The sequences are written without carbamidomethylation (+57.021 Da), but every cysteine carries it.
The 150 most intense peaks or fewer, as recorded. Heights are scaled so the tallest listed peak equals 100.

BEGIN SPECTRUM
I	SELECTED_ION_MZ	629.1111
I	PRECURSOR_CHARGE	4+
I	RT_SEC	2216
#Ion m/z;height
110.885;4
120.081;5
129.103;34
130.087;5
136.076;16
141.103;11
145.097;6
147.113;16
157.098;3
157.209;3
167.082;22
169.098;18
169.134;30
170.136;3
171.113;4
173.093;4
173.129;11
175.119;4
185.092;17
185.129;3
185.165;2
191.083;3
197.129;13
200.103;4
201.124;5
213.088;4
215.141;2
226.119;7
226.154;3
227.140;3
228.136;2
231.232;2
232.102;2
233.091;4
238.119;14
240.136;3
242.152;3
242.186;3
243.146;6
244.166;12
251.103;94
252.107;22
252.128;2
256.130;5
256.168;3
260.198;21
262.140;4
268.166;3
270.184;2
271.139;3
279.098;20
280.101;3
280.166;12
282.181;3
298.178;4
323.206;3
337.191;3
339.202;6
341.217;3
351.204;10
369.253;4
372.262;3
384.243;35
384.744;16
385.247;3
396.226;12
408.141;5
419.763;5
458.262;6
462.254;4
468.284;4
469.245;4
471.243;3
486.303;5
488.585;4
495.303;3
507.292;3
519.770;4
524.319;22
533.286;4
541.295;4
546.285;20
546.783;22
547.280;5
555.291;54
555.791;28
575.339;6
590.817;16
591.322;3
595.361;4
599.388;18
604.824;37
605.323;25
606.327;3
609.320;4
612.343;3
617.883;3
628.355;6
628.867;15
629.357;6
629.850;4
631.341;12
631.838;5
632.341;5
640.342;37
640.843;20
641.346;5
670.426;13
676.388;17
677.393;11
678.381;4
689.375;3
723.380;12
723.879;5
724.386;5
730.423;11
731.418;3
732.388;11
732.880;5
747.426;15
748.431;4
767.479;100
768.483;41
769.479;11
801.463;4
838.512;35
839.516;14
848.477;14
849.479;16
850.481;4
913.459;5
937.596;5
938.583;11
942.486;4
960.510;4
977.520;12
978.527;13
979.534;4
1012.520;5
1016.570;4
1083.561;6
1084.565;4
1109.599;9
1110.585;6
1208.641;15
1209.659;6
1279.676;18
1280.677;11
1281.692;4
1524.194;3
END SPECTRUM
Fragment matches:
* 129.10 = y1-H2O
* 130.09 = y1-NH3
* 141.10 = internal-AP-CO
* 145.10 = internal-TA-CO
* 147.11 = y1
* 157.10 = internal-PS-CO
* 167.08 = internal-PS-H2O
* 169.10 = internal-AP
* 169.13 = a2
* 170.14 = a2+i
* 171.11 = internal-VA
* 173.09 = internal-TA
* 173.13 = internal-SL-CO
* 185.09 = internal-PS
* 185.13 = internal-AL
* 197.13 = b2
* 201.12 = internal-SL
* 226.15 = y2-H2O
* 227.14 = y2-NH3
* 228.14 = internal-LN
* 238.12 = internal-APS-H2O
* 240.14 = internal-APA
* 242.15 = internal-VAA
* 243.15 = internal-NK
* 244.17 = y2
* 256.13 = internal-APS
* 268.17 = b3
* 280.17 = internal-PSL-H2O
* 282.18 = internal-PAL
* 298.18 = internal-PSL
* 339.20 = b4
* 372.26 = y3
* 384.24 = y7^2
* 384.74 = y7^2+i
* 385.25 = y7^2+2i
* 396.23 = internal-PALN
* 419.76 = y8^2
* 468.28 = internal-PSLVA
* 469.25 = b9^2
* 486.30 = y4
* 495.30 = b5
* 519.77 = b10^2
* 524.32 = internal-PALNK
* 546.29 = b11-H2O^2
* 546.78 = b11-NH3^2
* 547.28 = b11-NH3^2+i
* 555.29 = b11^2
* 555.79 = b11^2+i
* 599.39 = y5
* 604.82 = b12^2
* 605.32 = b12^2+i
* 617.88 = y12^2
* 631.34 = b13-H2O^2
* 631.84 = b13-H2O^2+i
* 632.34 = b13-H2O^2+2i
* 640.34 = b13^2
* 640.84 = b13^2+i
* 641.35 = b13^2+2i
* 670.43 = y6
* 723.38 = b15-H2O^2
* 723.88 = b15-H2O^2+i
* 724.39 = b15-H2O^2+2i
* 732.39 = b15^2
* 767.48 = y7
* 768.48 = y7+i
* 838.51 = y8
* 839.52 = y8+i
* 937.60 = y9
* 1208.64 = b12
* 1279.68 = b13
* 1280.68 = b13+i
Assignment: PVAARQGQETAVAPSLVAPALNKPK - almost certain, 99%
PTMs: none; Matched intensity: 63%; From protein: Microtubule-associated protein RP/EB family member 1 (MAPRE1, Q15691); Protein positions: 126-150; Taxon: Homo sapiens; Neutral mass: 2512.415 Da; Order taken from the database: P1-V2, Q6-E9, P14-S15

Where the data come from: Organism: Homo sapiens. Peptides were fragmented with HCD.